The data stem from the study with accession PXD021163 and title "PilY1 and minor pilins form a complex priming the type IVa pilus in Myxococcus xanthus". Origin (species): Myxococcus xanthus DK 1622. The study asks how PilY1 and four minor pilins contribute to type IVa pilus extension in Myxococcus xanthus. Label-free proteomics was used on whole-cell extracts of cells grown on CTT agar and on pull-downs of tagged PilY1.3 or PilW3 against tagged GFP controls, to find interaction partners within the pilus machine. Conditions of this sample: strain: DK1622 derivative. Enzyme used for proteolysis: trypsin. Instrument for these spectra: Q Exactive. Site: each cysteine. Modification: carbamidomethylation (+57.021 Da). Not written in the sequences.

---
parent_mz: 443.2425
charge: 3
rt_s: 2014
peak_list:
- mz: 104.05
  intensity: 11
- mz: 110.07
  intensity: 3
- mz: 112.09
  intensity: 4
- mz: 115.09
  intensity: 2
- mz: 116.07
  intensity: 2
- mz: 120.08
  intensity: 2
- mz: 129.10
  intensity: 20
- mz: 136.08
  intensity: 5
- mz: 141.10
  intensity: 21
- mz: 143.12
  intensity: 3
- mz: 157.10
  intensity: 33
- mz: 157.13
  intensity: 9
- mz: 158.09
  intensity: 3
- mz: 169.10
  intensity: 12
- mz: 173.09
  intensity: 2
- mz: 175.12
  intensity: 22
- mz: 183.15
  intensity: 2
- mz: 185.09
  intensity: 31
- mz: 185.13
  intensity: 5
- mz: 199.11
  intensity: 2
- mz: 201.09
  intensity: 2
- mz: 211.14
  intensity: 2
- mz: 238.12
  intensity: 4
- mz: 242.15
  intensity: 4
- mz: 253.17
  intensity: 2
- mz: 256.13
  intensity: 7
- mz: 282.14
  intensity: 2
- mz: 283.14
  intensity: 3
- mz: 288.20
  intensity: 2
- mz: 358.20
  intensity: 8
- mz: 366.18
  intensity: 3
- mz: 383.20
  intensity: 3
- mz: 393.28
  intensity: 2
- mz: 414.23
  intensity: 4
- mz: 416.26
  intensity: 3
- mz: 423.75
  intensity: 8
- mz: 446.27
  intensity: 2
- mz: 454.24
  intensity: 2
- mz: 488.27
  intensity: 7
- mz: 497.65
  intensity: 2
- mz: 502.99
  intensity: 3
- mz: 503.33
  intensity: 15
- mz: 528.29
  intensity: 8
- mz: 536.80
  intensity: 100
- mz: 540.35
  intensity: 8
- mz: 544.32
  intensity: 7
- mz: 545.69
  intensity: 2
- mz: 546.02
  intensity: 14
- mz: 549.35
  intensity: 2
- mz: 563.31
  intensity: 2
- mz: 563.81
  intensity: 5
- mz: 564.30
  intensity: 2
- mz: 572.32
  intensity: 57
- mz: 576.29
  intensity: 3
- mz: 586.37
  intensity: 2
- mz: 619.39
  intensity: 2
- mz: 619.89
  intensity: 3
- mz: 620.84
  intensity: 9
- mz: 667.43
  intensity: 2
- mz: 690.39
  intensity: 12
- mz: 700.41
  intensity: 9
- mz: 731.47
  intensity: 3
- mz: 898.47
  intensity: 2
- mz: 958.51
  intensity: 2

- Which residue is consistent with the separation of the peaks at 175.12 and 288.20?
  The gap equals 113.08 and corresponds to leucine or isoleucine (L/I), which has a residue mass of 113.08.

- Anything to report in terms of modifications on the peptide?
  The answer is no.

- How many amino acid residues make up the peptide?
  12 residues long.

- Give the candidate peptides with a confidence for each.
  1. SPAPERPFGTLR - 0.99

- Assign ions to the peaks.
  immonium R-NH3 = 112.09, immonium F = 120.08, int. PA-CO = 141.10, a2 = 157.10, y1-NH3 = 158.09, int. PA = 169.10, y1 = 175.12, b2 = 185.09, b3-H2O = 238.12, b3 = 256.13, y2 = 288.20, y9^3 = 358.20, int. PER = 383.20, y11^3 = 414.23, y7^2 = 423.75, y4 = 446.27, int. APER = 454.24, y8^2 = 488.27, y9-NH3^2 = 528.29, y9^2 = 536.80, y10-H2O^2 = 563.31, y10-NH3^2 = 563.81, y10^2 = 572.32, y11^2 = 620.84, y6 = 690.39, y8-NH3 = 958.51